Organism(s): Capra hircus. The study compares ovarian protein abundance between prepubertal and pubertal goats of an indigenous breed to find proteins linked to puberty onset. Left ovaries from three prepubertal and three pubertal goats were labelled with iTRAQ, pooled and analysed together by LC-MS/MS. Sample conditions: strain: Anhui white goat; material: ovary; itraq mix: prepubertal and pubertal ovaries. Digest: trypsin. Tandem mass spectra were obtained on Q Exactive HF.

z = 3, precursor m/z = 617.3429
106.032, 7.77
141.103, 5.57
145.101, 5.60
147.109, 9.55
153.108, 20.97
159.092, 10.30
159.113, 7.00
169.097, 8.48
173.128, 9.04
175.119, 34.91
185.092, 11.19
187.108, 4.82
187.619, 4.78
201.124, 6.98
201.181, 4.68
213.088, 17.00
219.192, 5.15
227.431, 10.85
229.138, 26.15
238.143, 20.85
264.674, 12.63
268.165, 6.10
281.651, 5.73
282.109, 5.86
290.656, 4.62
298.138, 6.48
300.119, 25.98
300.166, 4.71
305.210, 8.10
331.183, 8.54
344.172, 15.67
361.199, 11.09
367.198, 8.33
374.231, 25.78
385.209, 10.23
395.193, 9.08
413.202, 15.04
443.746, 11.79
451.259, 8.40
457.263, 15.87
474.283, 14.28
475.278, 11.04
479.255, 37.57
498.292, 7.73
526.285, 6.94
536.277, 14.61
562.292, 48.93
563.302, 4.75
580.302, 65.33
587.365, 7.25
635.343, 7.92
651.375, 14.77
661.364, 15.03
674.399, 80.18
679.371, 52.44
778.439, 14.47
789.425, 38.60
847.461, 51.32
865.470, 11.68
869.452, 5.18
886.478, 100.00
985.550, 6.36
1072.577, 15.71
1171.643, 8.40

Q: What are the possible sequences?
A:
1. [+304.2054]-C[+71.0371]TVVSVPDSLLWR (confidence 0.90)

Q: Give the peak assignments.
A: W immonium = 159.092; internal VS-CO = 159.113; internal VS-H2O = 169.097; internal TV-CO = 173.128; y1 = 175.119; internal PD-CO = 185.092; internal VS = 187.108; internal TV = 201.124; internal PD = 213.088; internal PDS-H2O = 282.109; internal PDS = 300.119; whole tag = 305.210; y2-NH3 = 344.172; y2 = 361.199; internal PDSL = 413.202; y7²⁺ = 443.746; a1 = 451.259; y3-NH3 = 457.263; y3 = 474.283; b1 = 479.255; internal PDSLL = 526.285; b2-H2O = 562.292; b2 = 580.302; y4 = 587.365; a3 = 651.375; b3-H2O = 661.364; y5 = 674.399; b3 = 679.371; b4 = 778.439; y6 = 789.425; b5-H2O = 847.461; b5 = 865.470; y7-NH3 = 869.452; y7 = 886.478; y8 = 985.550; y9 = 1072.577; y10 = 1171.643

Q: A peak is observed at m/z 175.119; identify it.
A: The ion y1 accounts for m/z 175.119: the last residue (R), charge 1+.